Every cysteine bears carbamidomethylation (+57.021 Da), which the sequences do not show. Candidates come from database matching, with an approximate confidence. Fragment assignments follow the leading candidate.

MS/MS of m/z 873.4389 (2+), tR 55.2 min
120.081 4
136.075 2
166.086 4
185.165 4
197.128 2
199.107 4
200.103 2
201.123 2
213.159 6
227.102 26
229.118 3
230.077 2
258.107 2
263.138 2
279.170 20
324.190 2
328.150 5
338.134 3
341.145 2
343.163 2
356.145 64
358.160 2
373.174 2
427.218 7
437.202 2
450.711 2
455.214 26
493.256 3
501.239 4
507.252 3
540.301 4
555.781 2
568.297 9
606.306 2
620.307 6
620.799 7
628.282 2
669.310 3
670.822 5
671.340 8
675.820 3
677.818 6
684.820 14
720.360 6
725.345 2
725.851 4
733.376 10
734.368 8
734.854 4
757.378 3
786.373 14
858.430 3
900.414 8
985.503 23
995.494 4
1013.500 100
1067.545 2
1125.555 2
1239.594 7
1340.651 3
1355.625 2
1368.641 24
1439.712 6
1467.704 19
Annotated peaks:
120.081,F immonium
166.086,y1+
185.165,VL-CO internal
199.107,PE-CO internal
201.123,LD-CO internal
213.159,VL internal
227.102,PE internal
229.118,LD internal
230.077,DGG internal
258.107,QE internal
279.170,y2+
338.134,PEE-H2O internal
343.163,GLDG internal
356.145,PEE internal
358.160,EEV internal
450.711,b9++
455.214,PEEV internal
501.239,b4+
507.252,b10++
555.781,b11++
568.297,PEEVL internal
620.307,b12++
671.340,b6+
675.820,b13-H2O++
684.820,b13++
725.345,b14-H2O++
725.851,b14-NH3++
733.376,y6+
786.373,b7+
900.414,b9+
985.503,a10+
995.494,b10-H2O+
1013.500,b10+
1239.594,b12+
1368.641,b13+
1439.712,a14+
1467.704,b14+
Sequence: SRQEGLDGGLPEEVLF, confident
Elemental formula: C76H120N20O27
Monoisotopic mass: 1744.8632 Da
Intensity explained: 83%
Bond coverage: 10 of 15
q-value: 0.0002
Protein match: Cell cycle and apoptosis regulator protein 2 (CCAR2, Q8N163)
Protein positions: 762-777
Organism: Homo sapiens
Order not fixed by the main ion series: S1-E4, G5-L6

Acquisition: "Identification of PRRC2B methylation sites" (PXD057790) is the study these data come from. Sample from Homo sapiens. The sample: strain: HEK 293T; extract: chymotrypsin digest. Enzyme: chymotrypsin. Acquired on Q Exactive with HCD.